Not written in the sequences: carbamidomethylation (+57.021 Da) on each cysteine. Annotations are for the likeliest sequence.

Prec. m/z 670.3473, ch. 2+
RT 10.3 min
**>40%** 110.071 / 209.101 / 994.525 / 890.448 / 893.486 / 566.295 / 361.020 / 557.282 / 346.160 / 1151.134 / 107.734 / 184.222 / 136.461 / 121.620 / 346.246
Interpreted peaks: 893.486: y(9), 994.525: y(10) +T, 566.295: y(11)++ +H, 209.101: b(2) +AH, 346.160: b(3) +H, 110.071: imm(H)
Possible identities:
- AHHTVLATGGYGR (confidence 90%)
PTMs: none
Bonds covered: 3 of 12
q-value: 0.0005
Protein match: Succinate dehydrogenase [ubiquinone] flavoprotein subunit, mitochondrial (ASPBRDRAFT_71746, A0A1L9UVK9)
Taxon: Aspergillus brasiliensis
Measured neutral mass: 1338.680 Da

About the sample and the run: Sample species: Aspergillus brasiliensis CBS 101740. Sample details: strain: CBS 101740; material: conidia; treatment: untreated control; dose: 0 J/cm2. The protease used was trypsin. Instrument: Q Exactive HF.